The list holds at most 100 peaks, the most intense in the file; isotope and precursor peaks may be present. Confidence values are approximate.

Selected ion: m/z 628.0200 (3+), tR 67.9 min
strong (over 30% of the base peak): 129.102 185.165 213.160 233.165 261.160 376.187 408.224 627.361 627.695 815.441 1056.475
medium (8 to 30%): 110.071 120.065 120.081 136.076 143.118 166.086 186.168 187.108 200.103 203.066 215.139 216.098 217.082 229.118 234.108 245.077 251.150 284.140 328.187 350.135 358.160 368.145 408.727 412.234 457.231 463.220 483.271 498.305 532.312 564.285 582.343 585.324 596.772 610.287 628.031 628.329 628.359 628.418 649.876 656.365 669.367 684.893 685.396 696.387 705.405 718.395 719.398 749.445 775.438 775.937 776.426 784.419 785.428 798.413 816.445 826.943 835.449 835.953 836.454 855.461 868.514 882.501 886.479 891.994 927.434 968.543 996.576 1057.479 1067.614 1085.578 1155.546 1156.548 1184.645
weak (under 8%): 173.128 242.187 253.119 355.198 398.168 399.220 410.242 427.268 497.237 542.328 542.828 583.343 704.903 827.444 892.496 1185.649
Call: VLDELKVAQAPWKAVNT
Certainty: 99%
Elemental formula: C86H140N22O25 | Monoisotopic mass: 1881.0360 Da | Precursor error: +1.2 ppm | Bonds covered: 14 of 16 | From protein: Carbamoyl-phosphate synthase [ammonia], mitochondrial (CPS1, P31327) | Location: 1095-1111 | Precursor neutral mass: 1881.038 Da
Ions assigned:
120.065  y1
234.108  y2
532.312  y5
718.395  y6
815.441  y7
408.224  y7^2
886.479  y8
1085.578  y10
1184.645  y11
835.449  y15^2
891.994  y16^2
213.160  b2
328.187  b3
457.231  b4
868.514  b8
996.576  b9
1067.614  b10
775.438  b14^2
216.098  y2-H2O
217.082  y2-NH3
798.413  y7-NH3
399.220  y7-H2O^2
704.903  y13-NH3^2
826.943  y15-NH3^2
185.165  a2
358.160  internal LDE
412.234  internal PWK
427.268  internal KVAQ
483.271  internal APWK
582.343  internal PWKAV
696.387  internal PWKAVN
186.168  a2 M+1
408.727  y7^2 M+1
583.343  internal PWKAV M+1
705.405  y13-NH3^2 M+1
775.937  b14^2 M+1
816.445  y7 M+1
827.444  y15-NH3^2 M+1
835.953  y15^2 M+1
836.454  y15^2 M+2
892.496  y16^2 M+1
1185.649  y11 M+1

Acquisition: The sample was sourced from Homo sapiens. HLA-I immunoprecipitation from isolated hepatocytes; peptides eluted with 0.15% TFA, 10 kDa filtered, C18/HLB desalted; nanoLC (50 cm C18, 2 h gradient) on Orbitrap Fusion Lumos, positive mode, DDA with HCD fragmentation. Conditions of this sample: extract: HLA-I bound peptides (immunoprecipitation). Digestion enzyme: none used. MS instrument: Orbitrap Fusion Lumos | fragmentation: HCD.